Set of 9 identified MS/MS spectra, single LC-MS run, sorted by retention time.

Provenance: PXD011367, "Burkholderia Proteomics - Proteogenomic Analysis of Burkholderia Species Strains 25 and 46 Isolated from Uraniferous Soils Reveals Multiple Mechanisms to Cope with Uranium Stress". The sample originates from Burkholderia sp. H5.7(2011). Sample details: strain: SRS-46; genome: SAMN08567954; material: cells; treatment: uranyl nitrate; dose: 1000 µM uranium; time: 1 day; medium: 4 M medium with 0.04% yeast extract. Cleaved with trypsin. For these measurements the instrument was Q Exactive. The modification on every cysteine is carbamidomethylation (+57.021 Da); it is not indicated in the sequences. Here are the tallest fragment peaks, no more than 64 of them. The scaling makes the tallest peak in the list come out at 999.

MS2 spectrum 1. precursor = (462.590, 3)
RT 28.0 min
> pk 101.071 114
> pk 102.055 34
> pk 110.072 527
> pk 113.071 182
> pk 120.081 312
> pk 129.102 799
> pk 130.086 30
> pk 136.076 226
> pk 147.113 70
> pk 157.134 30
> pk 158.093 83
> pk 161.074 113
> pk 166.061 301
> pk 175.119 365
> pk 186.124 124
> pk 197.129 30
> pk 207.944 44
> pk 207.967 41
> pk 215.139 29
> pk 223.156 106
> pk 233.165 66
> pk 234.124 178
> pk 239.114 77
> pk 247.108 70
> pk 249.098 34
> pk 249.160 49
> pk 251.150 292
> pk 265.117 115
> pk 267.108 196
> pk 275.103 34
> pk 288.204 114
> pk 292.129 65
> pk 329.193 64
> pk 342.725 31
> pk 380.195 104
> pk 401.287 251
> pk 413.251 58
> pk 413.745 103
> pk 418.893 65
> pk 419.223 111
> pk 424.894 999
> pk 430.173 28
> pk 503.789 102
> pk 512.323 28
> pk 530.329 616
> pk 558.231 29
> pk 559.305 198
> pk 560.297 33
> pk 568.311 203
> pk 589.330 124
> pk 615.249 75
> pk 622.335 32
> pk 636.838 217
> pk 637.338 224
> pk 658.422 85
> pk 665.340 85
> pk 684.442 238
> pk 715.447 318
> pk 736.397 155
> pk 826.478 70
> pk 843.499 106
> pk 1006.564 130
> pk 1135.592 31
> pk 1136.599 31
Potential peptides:
1. IHEYQGKEILR (0.99)
Identified fragments:
  175.119 y1
  288.204 y2
  401.287 y3
  530.329 y4
  658.422 y5
  715.447 y6
  843.499 y7
  1006.564 y8
  503.789 y8^2
  1135.592 y9
  568.311 y9^2
  636.838 y10^2
  424.894 y10^3
  251.150 b2
  380.195 b3
  158.093 y1-NH3
  512.323 y4-H2O
  826.478 y7-NH3
  413.251 y7-H2O^2
  413.745 y7-NH3^2
  559.305 y9-H2O^2
  223.156 a2
  186.124 GK internal
  239.114 HE-CO internal
  249.098 HE-H2O internal
  267.108 HE internal
  292.129 YQ internal
  430.173 HEY internal
  558.231 HEYQ internal
  101.071 Imm-Q
  102.055 Imm-E
  110.072 Imm-H
  136.076 Imm-Y
  637.338 y10^2 isotope
  1136.599 y9 isotope

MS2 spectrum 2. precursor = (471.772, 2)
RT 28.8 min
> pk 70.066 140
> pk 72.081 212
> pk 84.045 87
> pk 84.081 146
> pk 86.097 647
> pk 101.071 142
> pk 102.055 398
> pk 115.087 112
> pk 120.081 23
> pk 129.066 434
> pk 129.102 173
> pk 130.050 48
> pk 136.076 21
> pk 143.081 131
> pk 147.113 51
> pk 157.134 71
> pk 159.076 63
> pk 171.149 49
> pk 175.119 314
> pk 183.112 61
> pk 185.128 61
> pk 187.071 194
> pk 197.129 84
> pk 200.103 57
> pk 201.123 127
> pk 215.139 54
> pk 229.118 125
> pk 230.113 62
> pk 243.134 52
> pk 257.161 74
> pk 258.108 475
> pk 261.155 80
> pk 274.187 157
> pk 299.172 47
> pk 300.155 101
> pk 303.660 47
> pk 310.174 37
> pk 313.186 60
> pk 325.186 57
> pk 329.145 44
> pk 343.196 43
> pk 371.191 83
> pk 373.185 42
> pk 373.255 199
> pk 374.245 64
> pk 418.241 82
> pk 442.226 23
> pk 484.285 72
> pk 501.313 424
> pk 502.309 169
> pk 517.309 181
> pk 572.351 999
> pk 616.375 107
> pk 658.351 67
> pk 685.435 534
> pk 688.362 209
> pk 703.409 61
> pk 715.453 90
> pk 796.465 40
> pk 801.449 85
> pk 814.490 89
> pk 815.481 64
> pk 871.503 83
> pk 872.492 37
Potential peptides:
1. AGELAQVVR (0.99)
Identified fragments:
  175.119 y1
  274.187 y2
  373.255 y3
  501.313 y4
  572.351 y5
  685.435 y6
  871.503 y8
  129.066 b2
  258.108 b3
  371.191 b4
  442.226 b5
  257.161 y2-NH3
  484.285 y4-NH3
  796.465 y7-H2O
  101.071 a2
  230.113 a3
  343.196 a4
  157.134 LA-CO internal
  159.076 GE-CO internal
  185.128 LA internal
  187.071 GE internal
  200.103 AQ internal
  215.139 EL-CO internal
  243.134 EL internal
  299.172 AQV internal
  300.155 GEL internal
  313.186 LAQ internal
  72.081 Imm-V
  84.045 Imm-E-H2O
  86.097 Imm-L/I
  102.055 Imm-E

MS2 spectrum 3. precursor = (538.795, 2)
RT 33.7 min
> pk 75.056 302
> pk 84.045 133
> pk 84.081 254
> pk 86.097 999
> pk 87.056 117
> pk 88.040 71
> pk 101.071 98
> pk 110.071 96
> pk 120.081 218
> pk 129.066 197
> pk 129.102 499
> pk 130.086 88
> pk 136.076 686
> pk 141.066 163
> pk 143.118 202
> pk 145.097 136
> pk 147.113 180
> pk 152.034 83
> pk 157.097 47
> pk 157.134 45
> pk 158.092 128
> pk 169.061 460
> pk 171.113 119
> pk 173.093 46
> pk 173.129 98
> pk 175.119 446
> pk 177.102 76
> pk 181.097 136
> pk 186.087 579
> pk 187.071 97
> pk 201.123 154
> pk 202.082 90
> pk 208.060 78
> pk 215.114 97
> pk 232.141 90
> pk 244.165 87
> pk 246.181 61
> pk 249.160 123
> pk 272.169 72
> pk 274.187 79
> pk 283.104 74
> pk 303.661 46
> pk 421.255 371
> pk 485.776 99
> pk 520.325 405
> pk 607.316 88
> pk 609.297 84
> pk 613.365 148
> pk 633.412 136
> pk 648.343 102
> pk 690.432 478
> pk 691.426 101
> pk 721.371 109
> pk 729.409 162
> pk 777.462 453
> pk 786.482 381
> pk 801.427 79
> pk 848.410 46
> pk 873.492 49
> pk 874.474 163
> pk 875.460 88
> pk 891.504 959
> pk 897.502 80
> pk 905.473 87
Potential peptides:
1. GQNSGLVFVR (0.99)
Identified fragments:
  175.119 y1
  274.187 y2
  421.255 y3
  520.325 y4
  633.412 y5
  690.432 y6
  777.462 y7
  891.504 y8
  186.087 b2
  873.492 y8-H2O
  874.474 y8-NH3
  169.061 b2-NH3
  283.104 b3-NH3
  158.092 a2
  143.118 GL-CO internal
  171.113 GL internal
  202.082 NS internal
  84.045 Imm-Q-NH3
  86.097 Imm-L/I
  87.056 Imm-N
  101.071 Imm-Q
  120.081 Imm-F

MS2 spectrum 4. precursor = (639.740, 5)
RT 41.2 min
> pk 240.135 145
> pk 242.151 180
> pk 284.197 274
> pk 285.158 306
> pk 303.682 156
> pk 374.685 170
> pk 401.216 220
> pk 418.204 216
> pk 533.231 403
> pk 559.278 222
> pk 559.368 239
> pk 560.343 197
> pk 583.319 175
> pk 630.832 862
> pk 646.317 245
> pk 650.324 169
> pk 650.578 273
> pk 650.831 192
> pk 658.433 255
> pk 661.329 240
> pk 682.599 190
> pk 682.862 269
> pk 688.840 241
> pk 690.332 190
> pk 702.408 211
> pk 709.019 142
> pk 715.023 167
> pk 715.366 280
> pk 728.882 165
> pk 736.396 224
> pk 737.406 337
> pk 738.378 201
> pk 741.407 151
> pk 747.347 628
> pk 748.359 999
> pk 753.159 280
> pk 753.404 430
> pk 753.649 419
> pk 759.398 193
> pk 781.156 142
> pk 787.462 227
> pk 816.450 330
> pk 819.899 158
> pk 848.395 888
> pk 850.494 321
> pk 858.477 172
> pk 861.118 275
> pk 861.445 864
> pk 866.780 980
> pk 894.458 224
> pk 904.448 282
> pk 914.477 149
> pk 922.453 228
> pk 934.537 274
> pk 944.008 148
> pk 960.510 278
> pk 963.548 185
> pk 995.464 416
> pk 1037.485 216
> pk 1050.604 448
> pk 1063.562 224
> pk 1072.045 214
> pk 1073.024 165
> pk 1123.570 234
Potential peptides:
1. GQVLAKPGSITPHTHFTAEVYVLSKDEGGR (0.90)
Identified fragments:
  418.204 y4
  533.231 y5
  661.329 y6
  748.359 y7
  374.685 y7^2
  861.445 y8
  960.510 y9
  1123.570 y10
  904.448 y16^2
  1072.045 y19^2
  715.023 y19^3
  866.780 y24^3
  285.158 b3
  816.450 b23^3
  934.537 b10-NH3
  284.197 VLA internal

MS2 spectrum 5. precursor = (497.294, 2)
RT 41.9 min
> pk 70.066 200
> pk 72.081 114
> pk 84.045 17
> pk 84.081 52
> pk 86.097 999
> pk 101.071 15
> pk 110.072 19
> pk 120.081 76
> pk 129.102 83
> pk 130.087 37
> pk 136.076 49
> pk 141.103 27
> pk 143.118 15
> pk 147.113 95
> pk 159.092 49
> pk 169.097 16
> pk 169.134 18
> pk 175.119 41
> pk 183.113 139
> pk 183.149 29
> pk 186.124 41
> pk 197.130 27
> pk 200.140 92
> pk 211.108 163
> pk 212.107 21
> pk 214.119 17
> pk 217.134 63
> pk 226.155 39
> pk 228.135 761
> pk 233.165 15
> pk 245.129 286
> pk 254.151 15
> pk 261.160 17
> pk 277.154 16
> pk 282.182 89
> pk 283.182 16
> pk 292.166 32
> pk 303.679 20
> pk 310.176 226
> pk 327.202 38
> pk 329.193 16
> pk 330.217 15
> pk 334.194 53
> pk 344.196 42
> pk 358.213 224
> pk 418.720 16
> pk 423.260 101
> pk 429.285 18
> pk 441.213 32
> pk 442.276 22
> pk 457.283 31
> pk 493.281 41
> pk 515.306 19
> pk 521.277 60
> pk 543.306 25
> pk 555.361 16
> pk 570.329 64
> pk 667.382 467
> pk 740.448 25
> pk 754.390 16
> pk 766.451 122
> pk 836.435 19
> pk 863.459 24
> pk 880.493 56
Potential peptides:
1. LNVPFIYK (0.99)
Identified fragments:
  147.113 y1
  310.176 y2
  423.260 y3
  570.329 y4
  667.382 y5
  334.194 y5^2
  766.451 y6
  880.493 y7
  228.135 b2
  327.202 b3
  129.102 y1-H2O
  130.087 y1-NH3
  292.166 y2-H2O
  277.154 y4-NH3^2
  863.459 y7-NH3
  211.108 b2-NH3
  200.140 a2
  169.134 VP-CO internal
  186.124 NV-CO internal
  197.130 VP internal
  214.119 NV internal
  217.134 PF-CO internal
  233.165 FI-CO internal
  245.129 PF internal
  261.160 FI internal
  344.196 VPF internal
  358.213 PFI internal
  457.283 VPFI internal
  521.277 PFIY internal
  70.066 Imm-P
  72.081 Imm-V
  84.081 Imm-K-NH3
  86.097 Imm-L/I
  120.081 Imm-F
  136.076 Imm-Y

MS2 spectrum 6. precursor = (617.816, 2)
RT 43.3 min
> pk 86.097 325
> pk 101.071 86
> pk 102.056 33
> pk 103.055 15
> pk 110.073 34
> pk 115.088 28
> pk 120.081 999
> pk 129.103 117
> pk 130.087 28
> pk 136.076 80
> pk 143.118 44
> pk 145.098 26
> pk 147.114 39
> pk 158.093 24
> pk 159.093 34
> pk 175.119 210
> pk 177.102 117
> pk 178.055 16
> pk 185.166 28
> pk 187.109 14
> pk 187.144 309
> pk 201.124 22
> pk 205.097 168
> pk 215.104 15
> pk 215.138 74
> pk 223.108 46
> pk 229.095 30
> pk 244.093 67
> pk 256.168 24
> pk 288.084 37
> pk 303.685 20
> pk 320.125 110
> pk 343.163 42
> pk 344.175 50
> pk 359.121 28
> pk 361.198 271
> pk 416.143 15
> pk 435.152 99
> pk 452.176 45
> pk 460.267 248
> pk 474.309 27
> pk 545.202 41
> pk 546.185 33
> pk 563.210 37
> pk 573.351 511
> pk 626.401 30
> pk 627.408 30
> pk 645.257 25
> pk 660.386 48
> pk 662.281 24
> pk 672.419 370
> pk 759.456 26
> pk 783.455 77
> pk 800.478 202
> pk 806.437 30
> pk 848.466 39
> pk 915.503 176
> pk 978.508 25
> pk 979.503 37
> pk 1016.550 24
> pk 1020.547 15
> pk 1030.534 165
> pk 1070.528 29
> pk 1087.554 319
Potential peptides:
1. FGDDQVLVWR (0.99)
Identified fragments:
  175.119 y1
  361.198 y2
  460.267 y3
  573.351 y4
  672.419 y5
  800.478 y6
  915.503 y7
  1030.534 y8
  1087.554 y9
  205.097 b2
  320.125 b3
  435.152 b4
  563.210 b5
  662.281 b6
  158.093 y1-NH3
  344.175 y2-NH3
  783.455 y6-NH3
  1070.528 y9-NH3
  545.202 b5-H2O
  546.185 b5-NH3
  645.257 b6-NH3
  177.102 a2
  244.093 DQ internal
  288.084 GDD internal
  343.163 DQV internal
  359.121 DDQ internal
  416.143 GDDQ internal
  86.097 Imm-L/I
  101.071 Imm-Q
  120.081 Imm-F
  159.093 Imm-W

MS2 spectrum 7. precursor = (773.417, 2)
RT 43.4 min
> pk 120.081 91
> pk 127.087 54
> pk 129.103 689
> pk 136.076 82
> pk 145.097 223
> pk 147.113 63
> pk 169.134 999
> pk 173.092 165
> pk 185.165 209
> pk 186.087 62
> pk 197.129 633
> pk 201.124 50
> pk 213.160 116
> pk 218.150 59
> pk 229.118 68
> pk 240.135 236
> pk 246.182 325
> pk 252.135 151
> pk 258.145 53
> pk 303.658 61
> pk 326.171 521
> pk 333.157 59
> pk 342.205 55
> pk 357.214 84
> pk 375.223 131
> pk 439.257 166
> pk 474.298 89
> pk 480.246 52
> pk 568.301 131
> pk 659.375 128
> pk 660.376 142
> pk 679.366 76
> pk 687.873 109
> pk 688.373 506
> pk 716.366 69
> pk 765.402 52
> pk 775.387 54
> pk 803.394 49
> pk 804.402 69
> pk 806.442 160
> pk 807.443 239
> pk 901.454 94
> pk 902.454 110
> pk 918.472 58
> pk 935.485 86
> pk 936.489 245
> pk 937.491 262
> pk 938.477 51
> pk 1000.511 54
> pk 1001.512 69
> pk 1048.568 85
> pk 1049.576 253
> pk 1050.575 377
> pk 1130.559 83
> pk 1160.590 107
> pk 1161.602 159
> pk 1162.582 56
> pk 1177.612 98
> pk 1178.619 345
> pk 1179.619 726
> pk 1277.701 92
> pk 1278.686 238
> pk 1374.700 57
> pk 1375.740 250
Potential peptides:
1. ATPVELEFGQVEKV (0.99)
Identified fragments:
  246.182 y2
  375.223 y3
  474.298 y4
  659.375 y6
  806.442 y7
  935.485 y8
  1048.568 y9
  1177.612 y10
  173.092 b2
  357.214 y3-H2O
  1160.590 y10-NH3
  252.135 b3-H2O
  480.246 b5-H2O
  145.097 a2
  120.081 Imm-F

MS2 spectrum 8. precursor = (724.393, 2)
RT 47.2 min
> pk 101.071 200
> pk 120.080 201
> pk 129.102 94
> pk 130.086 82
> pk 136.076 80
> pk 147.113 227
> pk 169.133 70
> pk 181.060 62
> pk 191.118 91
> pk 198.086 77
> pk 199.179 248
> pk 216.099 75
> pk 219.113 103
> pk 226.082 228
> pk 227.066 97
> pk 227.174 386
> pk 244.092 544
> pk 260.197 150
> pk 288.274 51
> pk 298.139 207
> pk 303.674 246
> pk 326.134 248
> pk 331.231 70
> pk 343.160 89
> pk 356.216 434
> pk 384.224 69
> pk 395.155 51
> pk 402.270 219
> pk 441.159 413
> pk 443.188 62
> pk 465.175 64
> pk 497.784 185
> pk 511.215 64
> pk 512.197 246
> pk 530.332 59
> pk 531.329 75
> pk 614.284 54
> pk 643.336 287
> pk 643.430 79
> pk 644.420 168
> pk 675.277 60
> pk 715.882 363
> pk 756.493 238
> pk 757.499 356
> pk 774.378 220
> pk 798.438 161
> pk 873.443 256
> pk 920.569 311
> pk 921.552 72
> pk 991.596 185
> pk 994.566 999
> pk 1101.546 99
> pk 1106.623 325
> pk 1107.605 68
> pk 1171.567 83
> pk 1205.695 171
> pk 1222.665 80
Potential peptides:
1. QDVDAYLLQAAIK (0.99)
Identified fragments:
  147.113 y1
  260.197 y2
  331.231 y3
  402.270 y4
  530.332 y5
  756.493 y7
  244.092 b2
  343.160 b3
  129.102 y1-H2O
  130.086 y1-NH3
  226.082 b2-H2O
  227.066 b2-NH3
  326.134 b3-NH3
  441.159 b4-NH3
  511.215 b5-H2O
  512.197 b5-NH3
  1171.567 b11-NH3
  101.071 a1
  216.099 a2
  715.882 prec-NH3^2
  384.224 LQAA internal
  136.076 Imm-Y

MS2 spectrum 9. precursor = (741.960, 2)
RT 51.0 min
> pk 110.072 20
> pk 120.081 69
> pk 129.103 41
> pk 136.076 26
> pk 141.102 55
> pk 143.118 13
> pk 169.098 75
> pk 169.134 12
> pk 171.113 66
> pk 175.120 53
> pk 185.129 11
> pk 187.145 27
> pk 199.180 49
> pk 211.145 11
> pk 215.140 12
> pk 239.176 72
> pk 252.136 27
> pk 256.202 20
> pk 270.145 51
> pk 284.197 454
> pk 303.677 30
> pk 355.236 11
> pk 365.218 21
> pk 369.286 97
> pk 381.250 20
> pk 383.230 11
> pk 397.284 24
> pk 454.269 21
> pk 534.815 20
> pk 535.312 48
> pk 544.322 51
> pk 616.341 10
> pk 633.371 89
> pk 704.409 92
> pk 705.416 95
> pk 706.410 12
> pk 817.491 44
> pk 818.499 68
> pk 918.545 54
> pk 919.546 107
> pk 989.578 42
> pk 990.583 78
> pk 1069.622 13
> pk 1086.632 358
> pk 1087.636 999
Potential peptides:
1. LGLIPATIAPYVVR (0.99)
Identified fragments:
  175.120 y1
  633.371 y5
  704.409 y6
  817.491 y7
  918.545 y8
  989.578 y9
  1086.632 y10
  171.113 b2
  284.197 b3
  397.284 b4
  616.341 y5-NH3
  534.815 y10-H2O^2
  535.312 y10-NH3^2
  143.118 a2
  256.202 a3
  369.286 a4
  252.136 PAT-H2O internal
  270.145 PAT internal
  381.250 GLIP internal
  383.230 IPAT internal
  454.269 PATIA internal
  136.076 Imm-Y